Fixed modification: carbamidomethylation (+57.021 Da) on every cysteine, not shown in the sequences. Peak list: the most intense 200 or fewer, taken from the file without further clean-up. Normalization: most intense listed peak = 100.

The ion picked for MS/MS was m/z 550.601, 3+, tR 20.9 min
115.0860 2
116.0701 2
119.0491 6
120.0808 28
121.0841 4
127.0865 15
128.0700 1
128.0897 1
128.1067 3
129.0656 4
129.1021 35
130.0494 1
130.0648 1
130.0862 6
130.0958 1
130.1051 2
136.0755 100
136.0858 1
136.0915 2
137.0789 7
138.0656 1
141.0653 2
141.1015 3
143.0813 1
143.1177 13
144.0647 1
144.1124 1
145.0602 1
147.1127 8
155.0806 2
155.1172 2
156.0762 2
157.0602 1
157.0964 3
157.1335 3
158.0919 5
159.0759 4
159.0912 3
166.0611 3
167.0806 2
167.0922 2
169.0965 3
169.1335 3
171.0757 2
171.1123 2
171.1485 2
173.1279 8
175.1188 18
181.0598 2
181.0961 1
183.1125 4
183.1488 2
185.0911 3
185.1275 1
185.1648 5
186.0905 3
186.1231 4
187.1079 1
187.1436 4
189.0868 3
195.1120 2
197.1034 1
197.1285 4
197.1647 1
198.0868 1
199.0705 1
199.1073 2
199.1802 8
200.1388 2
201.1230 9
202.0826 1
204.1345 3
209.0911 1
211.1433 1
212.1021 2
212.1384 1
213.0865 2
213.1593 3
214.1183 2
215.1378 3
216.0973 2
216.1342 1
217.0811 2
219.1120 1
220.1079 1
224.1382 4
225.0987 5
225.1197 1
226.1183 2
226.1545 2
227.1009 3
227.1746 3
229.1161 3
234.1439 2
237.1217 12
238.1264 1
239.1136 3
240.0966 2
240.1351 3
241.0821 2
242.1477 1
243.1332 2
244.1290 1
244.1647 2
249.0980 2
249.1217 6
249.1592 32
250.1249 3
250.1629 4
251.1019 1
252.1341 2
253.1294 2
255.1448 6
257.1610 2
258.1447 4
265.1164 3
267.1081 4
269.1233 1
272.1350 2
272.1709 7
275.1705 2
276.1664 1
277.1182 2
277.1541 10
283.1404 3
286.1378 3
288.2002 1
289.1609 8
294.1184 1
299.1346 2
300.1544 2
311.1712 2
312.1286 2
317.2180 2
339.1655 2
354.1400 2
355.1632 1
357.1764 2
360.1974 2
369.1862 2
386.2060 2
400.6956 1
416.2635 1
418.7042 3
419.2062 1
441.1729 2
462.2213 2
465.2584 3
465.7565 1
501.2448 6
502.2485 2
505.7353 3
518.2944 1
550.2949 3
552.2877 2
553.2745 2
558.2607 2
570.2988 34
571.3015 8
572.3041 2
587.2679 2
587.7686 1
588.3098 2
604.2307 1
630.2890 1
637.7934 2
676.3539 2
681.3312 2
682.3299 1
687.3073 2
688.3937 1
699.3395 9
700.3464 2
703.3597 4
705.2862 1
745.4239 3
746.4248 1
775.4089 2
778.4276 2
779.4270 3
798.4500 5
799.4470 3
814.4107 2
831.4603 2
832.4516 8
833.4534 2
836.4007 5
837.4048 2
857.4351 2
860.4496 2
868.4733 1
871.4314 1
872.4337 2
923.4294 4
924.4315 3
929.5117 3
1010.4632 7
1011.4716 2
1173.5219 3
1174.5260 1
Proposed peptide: YLVTYSSHEPSNPR, secure, 99%
Mods: none
Theoretical neutral mass: 1648.7845 Da
Matched intensity: 48%
Backbone bonds with an ion: 10 of 13
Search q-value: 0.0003
Observed mass: 1648.781 Da
Interpreted peaks:
* 175.1188 = y1
* 272.1709 = y2
* 570.2988 = y5
* 699.3395 = y6
* 836.4007 = y7
* 418.7042 = y7++
* 923.4294 = y8
* 462.2213 = y8++
* 1010.4632 = y9
* 505.7353 = y9++
* 1173.5219 = y10
* 587.2679 = y10++
* 637.7934 = y11++
* 277.1541 = b2
* 158.0919 = y1-NH3
* 255.1448 = y2-NH3
* 369.1862 = y3-NH3
* 552.2877 = y5-H2O
* 553.2745 = y5-NH3
* 681.3312 = y6-H2O
* 249.1592 = a2
* 157.0964 = int(PS-CO)
* 167.0806 = int(PS-H2O)
* 173.1279 = int(VT-CO)
* 183.1125 = int(VT-H2O)
* 185.0911 = int(PS)
* 185.1648 = int(LV-CO)
* 197.1034 = int(SH-CO)
* 199.1073 = int(EP-CO)
* 201.1230 = int(VT)
* 202.0826 = int(SN)
* 209.0911 = int(EP-H2O)
* 212.1021 = int(NP)
* 213.1593 = int(LV)
* 225.0987 = int(SH)
* 227.1009 = int(EP)
* 237.1217 = int(TY-CO)
* 239.1136 = int(HE-CO)
* 249.0980 = int(HE-H2O)
* 251.1019 = int(YS)
* 265.1164 = int(TY)
* 267.1081 = int(HE)
* 294.1184 = int(SSH-H2O)
* 299.1346 = int(PSN)
* 312.1286 = int(SSH)
* 354.1400 = int(SHE)
* 441.1729 = int(SSHE)
* 136.0755 = Imm-Y
* 137.0789 = Imm-Y M+1
* 238.1264 = int(TY-CO) M+1
* 250.1629 = a2 M+1
* 419.2062 = y7++ M+1
* 571.3015 = y5 M+1
* 572.3041 = y5 M+2
* 587.7686 = y10++ M+1
* 682.3299 = y6-H2O M+1
* 700.3464 = y6 M+1
* 837.4048 = y7 M+1
* 924.4315 = y8 M+1
* 1011.4716 = y9 M+1
* 1174.5260 = y10 M+1

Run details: The protease used was trypsin. MS2 fragmentation method: HCD.